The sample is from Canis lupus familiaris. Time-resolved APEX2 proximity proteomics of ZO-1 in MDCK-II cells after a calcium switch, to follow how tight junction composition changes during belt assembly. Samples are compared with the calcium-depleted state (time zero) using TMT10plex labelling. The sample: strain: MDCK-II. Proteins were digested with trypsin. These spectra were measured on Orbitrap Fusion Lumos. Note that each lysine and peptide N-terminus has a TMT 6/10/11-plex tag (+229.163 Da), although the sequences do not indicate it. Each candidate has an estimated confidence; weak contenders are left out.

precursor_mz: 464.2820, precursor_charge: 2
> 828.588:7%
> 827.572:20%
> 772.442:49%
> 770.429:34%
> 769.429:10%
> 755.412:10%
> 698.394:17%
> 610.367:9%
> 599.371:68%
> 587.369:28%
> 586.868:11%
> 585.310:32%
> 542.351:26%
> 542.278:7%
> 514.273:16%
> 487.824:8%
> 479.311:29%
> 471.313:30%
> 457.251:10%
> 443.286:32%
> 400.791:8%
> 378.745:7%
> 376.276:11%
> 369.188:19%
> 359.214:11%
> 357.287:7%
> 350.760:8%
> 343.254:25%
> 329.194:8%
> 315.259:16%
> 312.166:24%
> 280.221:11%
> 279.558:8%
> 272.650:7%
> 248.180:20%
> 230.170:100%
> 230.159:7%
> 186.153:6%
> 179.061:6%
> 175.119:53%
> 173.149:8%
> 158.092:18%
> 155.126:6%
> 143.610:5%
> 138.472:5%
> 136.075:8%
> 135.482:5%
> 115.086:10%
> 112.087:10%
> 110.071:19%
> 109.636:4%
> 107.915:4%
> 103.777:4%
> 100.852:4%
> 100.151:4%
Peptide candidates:
1. LAGAGPGR | almost certain
Modifications: only the fixed ones | Error: -0.7 ppm | Intensity explained: 49% | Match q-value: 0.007 | Observed mass: 926.549 Da
Annotated peaks: y1 = 175.119, y3 = 329.194, y5 = 457.251, y6 = 514.273, y7 = 585.310, b1 = 343.254, b3 = 471.313, b4 = 542.351, b5 = 599.371, y1-17 = 158.092, y3-17 = 312.166, y4-17 = 369.188, a1 = 315.259, immonium R-17 = 112.087, cleaved tag = 230.170